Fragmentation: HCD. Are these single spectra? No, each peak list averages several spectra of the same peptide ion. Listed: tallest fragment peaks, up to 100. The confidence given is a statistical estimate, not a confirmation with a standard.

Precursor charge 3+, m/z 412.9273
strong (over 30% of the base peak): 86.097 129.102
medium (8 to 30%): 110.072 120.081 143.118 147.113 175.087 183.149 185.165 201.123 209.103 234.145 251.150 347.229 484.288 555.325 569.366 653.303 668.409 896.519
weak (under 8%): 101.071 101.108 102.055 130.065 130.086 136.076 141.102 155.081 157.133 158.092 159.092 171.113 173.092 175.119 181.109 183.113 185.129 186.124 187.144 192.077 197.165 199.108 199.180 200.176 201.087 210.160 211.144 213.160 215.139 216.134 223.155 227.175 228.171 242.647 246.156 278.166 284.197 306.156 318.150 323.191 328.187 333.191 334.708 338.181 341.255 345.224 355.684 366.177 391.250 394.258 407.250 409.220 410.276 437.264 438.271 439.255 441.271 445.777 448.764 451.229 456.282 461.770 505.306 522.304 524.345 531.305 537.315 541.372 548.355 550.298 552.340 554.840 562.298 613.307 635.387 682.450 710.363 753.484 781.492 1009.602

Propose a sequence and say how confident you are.
KVLDLIAHISK
Confidence: almost certain, 99%

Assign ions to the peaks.
147.11 = y1, 234.15 = y2, 347.23 = y3, 484.29 = y4, 242.65 = y4^2+, 555.33 = y5, 278.17 = y5^2+, 668.41 = y6, 334.71 = y6^2+, 781.49 = y7, 391.25 = y7^2+, 896.52 = y8, 448.76 = y8^2+, 1009.60 = y9, 505.31 = y9^2+, 554.84 = y10^2+, 228.17 = b2, 341.26 = b3, 456.28 = b4, 569.37 = b5, 682.45 = b6, 753.48 = b7, 445.78 = b8^2+, 129.10 = y1-18, 130.09 = y1-17, 216.13 = y2-18, 537.32 = y5-18, 210.16 = b2-18, 211.14 = b2-17, 438.27 = b4-18, 439.26 = b4-17, 552.34 = b5-17, 437.26 = b8-17^2+, 101.11 = a1, 200.18 = a2, 541.37 = a5, 407.25 = precursor-17^3+, 157.13 = internal IA-28, 181.11 = internal AH-28, 183.11 = internal IS-18, 185.13 = internal IA, 185.17 = internal VL-28, 199.18 = internal LI-28, 201.12 = internal IS, 209.10 = internal AH, 213.16 = internal VL, 223.16 = internal HI-28, 227.18 = internal LI, 251.15 = internal HI, 328.19 = internal VLD, 338.18 = internal HIS, 409.22 = internal AHIS, 441.27 = internal VLDL, 86.10 = immonium L/I, 110.07 = immonium H

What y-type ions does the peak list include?
y1, y2, y3, y4, y5, y6, y7, y8, y9 and y10.

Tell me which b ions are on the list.
b2, b3, b4, b5, b6, b7 and b8.